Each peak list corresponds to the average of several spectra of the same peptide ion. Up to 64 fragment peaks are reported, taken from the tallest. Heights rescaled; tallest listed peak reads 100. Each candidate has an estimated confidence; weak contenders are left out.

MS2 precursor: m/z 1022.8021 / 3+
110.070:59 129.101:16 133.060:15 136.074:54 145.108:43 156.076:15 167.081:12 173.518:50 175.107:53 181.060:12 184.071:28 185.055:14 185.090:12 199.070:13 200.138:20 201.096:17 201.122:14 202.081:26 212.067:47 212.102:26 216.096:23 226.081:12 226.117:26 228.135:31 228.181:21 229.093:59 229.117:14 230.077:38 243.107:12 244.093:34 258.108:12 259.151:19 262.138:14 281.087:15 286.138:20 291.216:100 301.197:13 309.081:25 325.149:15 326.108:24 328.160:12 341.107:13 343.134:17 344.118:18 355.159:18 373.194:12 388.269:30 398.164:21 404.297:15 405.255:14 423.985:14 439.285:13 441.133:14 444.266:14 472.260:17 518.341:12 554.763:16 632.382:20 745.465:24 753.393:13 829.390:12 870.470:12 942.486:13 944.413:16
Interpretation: [+144.1021]-NNVENNDMANNNMENNDMVINNIK[+144.1021] [0.90]
Modifications: an iTRAQ 4-plex tag on the N-terminus and an iTRAQ 4-plex tag on K24; Monoisotopic mass: 3065.3845 Da; Matched intensity: 21%
Fragment annotation: 291.22 = y1+ | 404.30 = y2+ | 518.34 = y3+ | 632.38 = y4+ | 745.47 = y5+ | 259.15 = b1+ | 373.19 = b2+ | 472.26 = b3+ | 829.39 = b6+ | 944.41 = b7+ | 444.27 = a3+ | 145.11 = tag ion

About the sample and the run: Organism of origin: Plasmodium falciparum. Ions fragmented via HCD.